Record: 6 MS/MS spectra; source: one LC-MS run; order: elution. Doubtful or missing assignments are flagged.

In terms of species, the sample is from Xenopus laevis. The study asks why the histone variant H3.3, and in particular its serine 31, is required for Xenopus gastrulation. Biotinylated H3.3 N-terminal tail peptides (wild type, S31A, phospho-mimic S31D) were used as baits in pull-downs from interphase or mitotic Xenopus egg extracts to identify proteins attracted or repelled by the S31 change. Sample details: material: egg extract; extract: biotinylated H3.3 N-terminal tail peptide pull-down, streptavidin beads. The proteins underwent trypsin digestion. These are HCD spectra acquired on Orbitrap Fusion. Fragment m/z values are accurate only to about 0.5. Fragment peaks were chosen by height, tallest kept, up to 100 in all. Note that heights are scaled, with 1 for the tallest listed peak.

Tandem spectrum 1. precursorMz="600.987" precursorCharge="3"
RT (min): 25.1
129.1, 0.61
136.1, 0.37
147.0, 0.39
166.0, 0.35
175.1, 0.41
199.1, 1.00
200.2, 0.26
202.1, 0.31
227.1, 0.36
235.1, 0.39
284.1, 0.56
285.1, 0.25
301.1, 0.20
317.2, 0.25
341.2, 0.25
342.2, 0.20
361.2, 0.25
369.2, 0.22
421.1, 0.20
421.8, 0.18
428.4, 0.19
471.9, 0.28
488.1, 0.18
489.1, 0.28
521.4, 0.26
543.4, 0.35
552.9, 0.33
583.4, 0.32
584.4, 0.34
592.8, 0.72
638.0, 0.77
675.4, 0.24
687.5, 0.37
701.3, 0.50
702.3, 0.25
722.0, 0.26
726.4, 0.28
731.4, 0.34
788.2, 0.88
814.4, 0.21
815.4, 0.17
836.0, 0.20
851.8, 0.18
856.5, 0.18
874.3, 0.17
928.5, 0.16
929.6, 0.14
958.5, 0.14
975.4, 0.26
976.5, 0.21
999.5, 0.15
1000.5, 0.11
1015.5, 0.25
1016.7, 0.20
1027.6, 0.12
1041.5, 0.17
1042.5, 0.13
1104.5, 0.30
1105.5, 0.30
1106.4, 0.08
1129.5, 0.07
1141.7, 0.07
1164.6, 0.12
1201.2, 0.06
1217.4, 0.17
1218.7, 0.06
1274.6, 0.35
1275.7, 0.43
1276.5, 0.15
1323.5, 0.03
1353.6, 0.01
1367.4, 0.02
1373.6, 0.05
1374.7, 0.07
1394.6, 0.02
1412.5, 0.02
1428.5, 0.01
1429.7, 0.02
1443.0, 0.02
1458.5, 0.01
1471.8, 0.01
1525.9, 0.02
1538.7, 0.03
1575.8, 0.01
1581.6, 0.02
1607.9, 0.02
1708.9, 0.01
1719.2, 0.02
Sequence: ILNSVGIETDQQRAEK (99%)
Peaks accounted for: 129.1 [y1-18], 147.0 [y1], 199.1 [a2], 227.1 [b2], 341.2 [b3], 369.2 [y9^3+], 552.9 [y9^2+], 584.4 [b6], 638.0 [y11^2+], 687.5 [y12^2+], 722.0 [y13-18^2+], 788.2 [y14^2+], 856.5 [y7-18], 874.3 [y7], 958.5 [y8-17], 975.4 [y8], 1104.5 [y9], 1274.6 [y11], 1373.6 [y12], 1525.9 [b14]

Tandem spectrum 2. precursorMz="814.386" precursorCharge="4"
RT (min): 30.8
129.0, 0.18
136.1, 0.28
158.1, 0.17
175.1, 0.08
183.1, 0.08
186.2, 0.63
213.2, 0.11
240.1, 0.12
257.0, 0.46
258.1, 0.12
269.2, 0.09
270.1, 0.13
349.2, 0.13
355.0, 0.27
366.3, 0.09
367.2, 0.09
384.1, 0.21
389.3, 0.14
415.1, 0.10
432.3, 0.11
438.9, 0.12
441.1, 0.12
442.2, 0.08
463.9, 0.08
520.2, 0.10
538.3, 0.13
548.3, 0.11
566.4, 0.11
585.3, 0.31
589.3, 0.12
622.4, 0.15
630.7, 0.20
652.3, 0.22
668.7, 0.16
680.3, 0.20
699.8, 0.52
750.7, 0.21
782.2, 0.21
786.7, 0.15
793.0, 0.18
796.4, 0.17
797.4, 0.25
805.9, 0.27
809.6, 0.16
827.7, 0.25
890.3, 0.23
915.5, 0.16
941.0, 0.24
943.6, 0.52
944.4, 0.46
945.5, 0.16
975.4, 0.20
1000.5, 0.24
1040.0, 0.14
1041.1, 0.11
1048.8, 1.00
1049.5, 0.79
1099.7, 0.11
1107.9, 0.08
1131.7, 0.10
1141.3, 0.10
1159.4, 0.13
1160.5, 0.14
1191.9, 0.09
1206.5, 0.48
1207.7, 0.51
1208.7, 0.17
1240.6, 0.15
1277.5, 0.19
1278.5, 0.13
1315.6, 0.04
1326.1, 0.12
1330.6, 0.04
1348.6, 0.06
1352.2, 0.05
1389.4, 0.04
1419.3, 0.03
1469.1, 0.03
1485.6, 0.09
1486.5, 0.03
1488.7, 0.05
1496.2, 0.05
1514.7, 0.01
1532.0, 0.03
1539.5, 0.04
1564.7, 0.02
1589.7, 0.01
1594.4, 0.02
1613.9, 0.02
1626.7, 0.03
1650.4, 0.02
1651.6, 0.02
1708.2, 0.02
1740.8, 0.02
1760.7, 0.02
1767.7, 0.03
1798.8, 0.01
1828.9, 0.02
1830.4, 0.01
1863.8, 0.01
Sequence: NAAYGQGGGPDGNPLGGAQSHAAPGNESHPVLEK (99%)
Peaks accounted for: 129.0 [y1-18 or b3^2+], 136.1 [imm Y], 158.1 [a2], 186.2 [b2], 240.1 [b3-17], 257.0 [b3], 389.3 [y3], 585.3 [y5], 699.8 [y21^3+], 809.6 [y7], 943.6 [y19^2+], 1000.5 [y20^2+ or y31^3+], 1048.8 [y21^2+], 1141.3 [b13-18], 1159.4 [b13], 1191.9 [y24^2+], 1206.5 [y11], 1240.6 [y25^2+], 1277.5 [y12], 1278.5 [y12 13C], 1326.1 [y28^2+], 1330.6 [y13-18], 1348.6 [y13], 1389.4 [y29^2+], 1485.6 [y14], 1486.5 [y14 13C], 1828.9 [y18]

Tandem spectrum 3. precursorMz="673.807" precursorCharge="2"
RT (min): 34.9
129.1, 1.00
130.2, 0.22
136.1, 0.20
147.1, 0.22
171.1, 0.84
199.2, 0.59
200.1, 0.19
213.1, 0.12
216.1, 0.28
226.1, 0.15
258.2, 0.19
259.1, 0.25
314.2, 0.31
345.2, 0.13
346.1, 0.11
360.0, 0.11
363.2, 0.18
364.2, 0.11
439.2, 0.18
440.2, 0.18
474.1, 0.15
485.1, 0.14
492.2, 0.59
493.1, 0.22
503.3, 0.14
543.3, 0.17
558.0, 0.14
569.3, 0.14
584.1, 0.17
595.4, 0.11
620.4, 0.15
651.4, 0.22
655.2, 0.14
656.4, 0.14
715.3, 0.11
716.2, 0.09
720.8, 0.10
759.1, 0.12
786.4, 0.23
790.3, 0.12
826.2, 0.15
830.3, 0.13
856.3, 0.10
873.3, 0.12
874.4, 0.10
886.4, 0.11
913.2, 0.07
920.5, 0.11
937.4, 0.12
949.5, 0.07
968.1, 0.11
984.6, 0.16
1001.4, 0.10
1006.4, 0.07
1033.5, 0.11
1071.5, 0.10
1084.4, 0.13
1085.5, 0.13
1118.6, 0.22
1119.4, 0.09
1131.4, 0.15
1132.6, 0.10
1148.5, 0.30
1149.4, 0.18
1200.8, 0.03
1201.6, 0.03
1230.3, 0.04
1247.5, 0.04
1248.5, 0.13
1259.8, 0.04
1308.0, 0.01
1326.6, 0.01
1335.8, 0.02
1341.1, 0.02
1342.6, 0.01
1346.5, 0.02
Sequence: VVDLM(ox)AHMASQE (50%); or VVDLMAHM(ox)ASQE (45%)
Same sequence; the site is what is uncertain.
Peaks accounted for for the first candidate: 171.1 [a2], 199.2 [b2], 258.2 [y2-18], 259.1 [y2-17], 314.2 [b3], 345.2 [y3-18], 363.2 [y3], 920.5 [y8], 984.6 [b9], 1033.5 [y9], 1071.5 [b10], 1131.4 [y10-17], 1132.6 [y10-17 13C], 1148.5 [y10], 1149.4 [y10 13C], 1247.5 [y11]

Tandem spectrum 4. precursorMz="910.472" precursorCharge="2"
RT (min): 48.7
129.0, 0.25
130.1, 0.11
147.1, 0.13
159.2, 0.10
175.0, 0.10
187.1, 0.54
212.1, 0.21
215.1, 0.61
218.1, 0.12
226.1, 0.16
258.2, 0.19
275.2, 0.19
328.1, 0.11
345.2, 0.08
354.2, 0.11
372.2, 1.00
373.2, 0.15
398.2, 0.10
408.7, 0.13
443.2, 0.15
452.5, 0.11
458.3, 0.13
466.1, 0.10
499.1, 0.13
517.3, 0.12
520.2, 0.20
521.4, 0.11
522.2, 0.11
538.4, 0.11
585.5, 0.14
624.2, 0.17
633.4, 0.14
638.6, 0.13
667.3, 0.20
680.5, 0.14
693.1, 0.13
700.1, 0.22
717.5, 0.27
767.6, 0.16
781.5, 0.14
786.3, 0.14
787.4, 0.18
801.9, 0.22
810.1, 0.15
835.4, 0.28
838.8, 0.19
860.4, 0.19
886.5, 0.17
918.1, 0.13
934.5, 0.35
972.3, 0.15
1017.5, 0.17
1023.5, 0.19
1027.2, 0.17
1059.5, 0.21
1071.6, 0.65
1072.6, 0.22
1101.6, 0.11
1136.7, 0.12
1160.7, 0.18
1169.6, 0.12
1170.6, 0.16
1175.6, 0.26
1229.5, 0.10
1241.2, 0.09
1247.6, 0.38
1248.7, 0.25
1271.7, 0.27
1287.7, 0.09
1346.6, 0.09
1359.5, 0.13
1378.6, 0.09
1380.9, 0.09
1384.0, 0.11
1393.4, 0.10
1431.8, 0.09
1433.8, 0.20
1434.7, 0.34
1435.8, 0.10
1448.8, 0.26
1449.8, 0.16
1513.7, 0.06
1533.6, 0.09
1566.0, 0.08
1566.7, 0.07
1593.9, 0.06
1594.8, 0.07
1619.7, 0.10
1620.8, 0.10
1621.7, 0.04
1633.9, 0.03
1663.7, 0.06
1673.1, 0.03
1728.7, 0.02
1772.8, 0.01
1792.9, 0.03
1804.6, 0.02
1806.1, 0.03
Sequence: SGLQYTVHFGSSLAPGAK (99%)
Peaks accounted for: 147.1 [y1], 218.1 [y2], 258.2 [b3], 275.2 [y3], 354.2 [y4-18], 372.2 [y4], 373.2 [y4 13C], 443.2 [y5], 538.4 [y6-18], 633.4 [b6-17], 787.4 [y9], 801.9 [b16^2+], 886.5 [b8], 934.5 [y10], 1071.6 [y11], 1170.6 [y12], 1247.6 [b12-17], 1248.7 [b12-17 13C], 1271.7 [y13], 1434.7 [y14], 1435.8 [y14 13C], 1448.8 [b14], 1449.8 [b14 13C]

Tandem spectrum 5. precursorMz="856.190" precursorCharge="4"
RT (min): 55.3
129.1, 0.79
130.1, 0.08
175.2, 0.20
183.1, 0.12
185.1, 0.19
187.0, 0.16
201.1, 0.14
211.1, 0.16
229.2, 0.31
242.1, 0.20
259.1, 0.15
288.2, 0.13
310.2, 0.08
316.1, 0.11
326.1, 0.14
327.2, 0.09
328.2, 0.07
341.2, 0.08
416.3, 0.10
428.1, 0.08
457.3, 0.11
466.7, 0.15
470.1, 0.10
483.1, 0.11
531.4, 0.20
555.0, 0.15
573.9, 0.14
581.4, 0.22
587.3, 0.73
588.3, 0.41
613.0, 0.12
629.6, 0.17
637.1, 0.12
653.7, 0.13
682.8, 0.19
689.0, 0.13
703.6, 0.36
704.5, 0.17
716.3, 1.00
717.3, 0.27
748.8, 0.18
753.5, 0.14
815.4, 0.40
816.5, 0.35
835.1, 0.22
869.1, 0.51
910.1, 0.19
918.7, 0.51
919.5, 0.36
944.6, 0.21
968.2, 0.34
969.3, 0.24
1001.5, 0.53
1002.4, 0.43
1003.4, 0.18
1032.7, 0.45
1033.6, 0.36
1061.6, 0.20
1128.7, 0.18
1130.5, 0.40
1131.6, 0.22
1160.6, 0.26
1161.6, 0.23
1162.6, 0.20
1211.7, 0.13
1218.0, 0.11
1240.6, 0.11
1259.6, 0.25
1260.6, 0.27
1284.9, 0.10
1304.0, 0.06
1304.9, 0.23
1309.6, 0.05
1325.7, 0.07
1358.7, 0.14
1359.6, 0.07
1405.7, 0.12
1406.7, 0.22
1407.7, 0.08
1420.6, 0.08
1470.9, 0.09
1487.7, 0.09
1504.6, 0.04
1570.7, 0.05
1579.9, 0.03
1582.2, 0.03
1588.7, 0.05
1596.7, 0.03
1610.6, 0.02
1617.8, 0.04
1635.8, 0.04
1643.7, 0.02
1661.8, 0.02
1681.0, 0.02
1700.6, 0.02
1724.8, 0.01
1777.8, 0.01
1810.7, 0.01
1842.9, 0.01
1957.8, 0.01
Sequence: IKPGTNHVAFISAQNTGVVEVEEGEVEGNQLR (99%)
Peaks accounted for: 175.2 [y1], 242.1 [b2], 288.2 [y2], 416.3 [y3], 587.3 [y5], 613.0 [b18^3+], 689.0 [b20^3+], 716.3 [y6], 717.3 [y6 13C], 815.4 [y7], 869.1 [b17^2+], 918.7 [b18^2+], 968.2 [b19^2+], 1001.5 [y9], 1002.4 [y9 13C], 1032.7 [b20^2+], 1130.5 [y10], 1131.6 [y10 13C], 1160.6 [b11-18], 1259.6 [y11], 1304.0 [b25^2+], 1358.7 [y12], 1359.6 [y12 13C], 1406.7 [y26^2+], 1487.7 [y13], 1504.6 [y28-18^2+], 1661.8 [b16-18]

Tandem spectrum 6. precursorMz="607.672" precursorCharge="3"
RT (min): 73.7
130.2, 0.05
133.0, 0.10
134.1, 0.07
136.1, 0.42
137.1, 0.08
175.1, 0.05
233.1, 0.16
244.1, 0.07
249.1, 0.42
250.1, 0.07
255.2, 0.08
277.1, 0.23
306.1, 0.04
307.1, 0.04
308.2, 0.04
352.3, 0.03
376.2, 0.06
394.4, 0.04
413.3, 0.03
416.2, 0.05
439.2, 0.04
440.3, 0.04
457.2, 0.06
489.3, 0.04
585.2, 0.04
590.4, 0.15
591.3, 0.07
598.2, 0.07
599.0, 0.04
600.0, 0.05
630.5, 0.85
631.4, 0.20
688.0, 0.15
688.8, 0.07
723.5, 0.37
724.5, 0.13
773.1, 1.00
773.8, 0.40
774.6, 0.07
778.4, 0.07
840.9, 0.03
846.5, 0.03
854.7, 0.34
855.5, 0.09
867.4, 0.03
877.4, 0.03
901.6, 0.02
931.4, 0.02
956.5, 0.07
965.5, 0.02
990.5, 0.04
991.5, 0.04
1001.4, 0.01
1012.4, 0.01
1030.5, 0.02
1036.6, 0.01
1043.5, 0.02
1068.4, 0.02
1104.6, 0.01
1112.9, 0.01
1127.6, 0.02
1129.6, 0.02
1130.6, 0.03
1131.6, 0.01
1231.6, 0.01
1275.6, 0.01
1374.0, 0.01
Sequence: LYVADLRLVSQFGSPR (99%)
Peaks accounted for: 136.1 [imm Y], 175.1 [y1], 249.1 [a2], 255.2 [y2-17], 277.1 [b2], 376.2 [b3], 439.2 [y8^2+], 630.5 [y11^2+], 688.0 [y12^2+], 723.5 [y13^2+], 773.1 [y14^2+], 778.4 [y7], 854.7 [y15^2+], 877.4 [y8], 990.5 [y9], 1043.5 [b9], 1130.6 [b10], 1131.6 [b10 13C]